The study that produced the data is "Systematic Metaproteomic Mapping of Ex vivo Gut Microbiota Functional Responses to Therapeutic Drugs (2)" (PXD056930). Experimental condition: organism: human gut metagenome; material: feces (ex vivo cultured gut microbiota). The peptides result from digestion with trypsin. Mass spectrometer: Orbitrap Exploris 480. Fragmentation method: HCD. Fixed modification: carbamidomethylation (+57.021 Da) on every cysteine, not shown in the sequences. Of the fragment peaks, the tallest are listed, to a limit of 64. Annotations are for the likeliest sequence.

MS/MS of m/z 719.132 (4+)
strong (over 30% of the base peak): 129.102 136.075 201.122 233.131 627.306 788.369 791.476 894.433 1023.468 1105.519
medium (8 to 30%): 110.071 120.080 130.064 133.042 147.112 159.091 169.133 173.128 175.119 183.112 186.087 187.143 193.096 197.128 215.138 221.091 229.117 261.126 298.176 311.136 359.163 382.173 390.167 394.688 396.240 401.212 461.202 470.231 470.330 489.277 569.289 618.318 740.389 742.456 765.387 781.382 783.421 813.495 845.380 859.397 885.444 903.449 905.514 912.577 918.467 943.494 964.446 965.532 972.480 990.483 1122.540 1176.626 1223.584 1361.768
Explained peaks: 147.112 is y1, 187.143 is y3²⁺, 470.330 is y4, 791.476 is y7, 396.240 is y7²⁺, 905.514 is y8, 1361.768 is y12, 965.532 is y17²⁺, 261.126 is b2, 390.167 is b3, 461.202 is b4, 845.380 is b8, 129.102 is y1-H2O, 197.128 is b2-CH4SO, 781.382 is b8-CH4SO, 233.131 is a2, 110.071 is immonium H
Proposed peptides:
1) M[Oxidation]LEAAGQQVPEDKVTLEINPSHPLLK - 90%
Modifications: oxidation on M1 | Theoretical neutral mass: 2872.5004 Da | Matched intensity: 24% | Cleavages seen: 11 of 25 | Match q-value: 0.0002 | Observed mass: 2872.499 Da | Stretches of unproven order: M1-L2, A5-Q8, P10-V14, T15-I18, P20-H22